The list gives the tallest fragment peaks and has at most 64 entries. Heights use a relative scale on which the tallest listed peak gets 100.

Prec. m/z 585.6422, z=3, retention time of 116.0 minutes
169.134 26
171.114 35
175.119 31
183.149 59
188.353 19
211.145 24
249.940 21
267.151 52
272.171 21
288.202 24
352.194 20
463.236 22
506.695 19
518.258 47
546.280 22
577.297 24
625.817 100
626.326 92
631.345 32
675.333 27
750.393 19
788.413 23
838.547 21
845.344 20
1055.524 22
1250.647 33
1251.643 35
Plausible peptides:
1. FFPIPVEHLEEEIR	near certain
Elemental formula: C83H123N19O23 | Monoisotopic mass: 1753.9039 Da | Matched intensity: 54% | Protein's organism: Mus musculus | Measured neutral mass: 1753.905 Da | Residues whose order the peaks leave open: F1-I4, V6-E7
Peaks accounted for: {"y1": 175.119, "y2": 288.202, "y4": 546.280, "y5": 675.333, "y6": 788.413, "y7^2": 463.236, "y9^2": 577.297, "y10": 1250.647, "y10^2": 625.817, "a2": 267.151, "int PI-CO": 183.149, "int PI": 211.145, "y10 13C": 1251.643}

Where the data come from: Sample species: Mus musculus. Digestion protease: trypsin. These are HCD spectra acquired on Orbitrap Exploris 480.